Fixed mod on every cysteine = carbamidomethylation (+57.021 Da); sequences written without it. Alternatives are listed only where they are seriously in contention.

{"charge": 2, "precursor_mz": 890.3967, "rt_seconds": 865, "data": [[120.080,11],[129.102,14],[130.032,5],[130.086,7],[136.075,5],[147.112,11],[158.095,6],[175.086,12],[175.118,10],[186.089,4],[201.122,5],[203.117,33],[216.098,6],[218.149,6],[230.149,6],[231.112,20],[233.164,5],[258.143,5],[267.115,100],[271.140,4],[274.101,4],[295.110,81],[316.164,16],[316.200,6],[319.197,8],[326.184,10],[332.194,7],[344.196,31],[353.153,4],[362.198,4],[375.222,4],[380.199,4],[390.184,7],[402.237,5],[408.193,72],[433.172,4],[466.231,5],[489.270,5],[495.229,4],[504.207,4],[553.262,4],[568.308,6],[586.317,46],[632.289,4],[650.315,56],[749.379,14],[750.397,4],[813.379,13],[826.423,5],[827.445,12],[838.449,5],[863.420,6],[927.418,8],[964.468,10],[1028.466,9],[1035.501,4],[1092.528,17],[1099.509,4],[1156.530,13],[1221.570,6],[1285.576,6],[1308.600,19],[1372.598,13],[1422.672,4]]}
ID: M[+15.9949]FISEGATNYPSM[+15.9949]TAK [very strong, 99%]
Mods: oxidation on M1 and oxidation on M13
Chemical formula: C76H118N18O27S2
Precursor mass error: -3.7 ppm
Intensity explained: 78%
Backbone bonds with an ion: 14 of 15
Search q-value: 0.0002
Observed mass: 1778.779 Da
Order taken from the database: M1-F2
Peak annotations:
120.080	immonium F
129.102	y(1)-18
130.086	y(1)-17
136.075	immonium Y
147.112	y(1)
201.122	y(2)-17
216.098	internal TN
218.149	y(2)
231.112	b(2)-64
267.115	a(2)
274.101	internal SEG
295.110	b(2)
319.197	y(3)
344.196	b(3)-64
380.199	a(3)
390.184	b(3)-18
408.193	b(3)
433.172	internal PSM[+15.9949]T
466.231	y(4)
495.229	b(4)
504.207	internal PSM[+15.9949]TA
553.262	y(5)
586.317	y(6)-64
650.315	y(6)
749.379	y(7)-64
813.379	y(7)
863.420	y(8)-64
927.418	y(8)
964.468	y(9)-64
1028.466	y(9)
1035.501	y(10)-64
1092.528	y(11)-64
1099.509	y(10)
1156.530	y(11)
1221.570	y(12)-64
1285.576	y(12)
1308.600	y(13)-64
1372.598	y(13)

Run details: For digestion, trypsin was used. Fragment spectra were generated by HCD and measured on Q Exactive HF.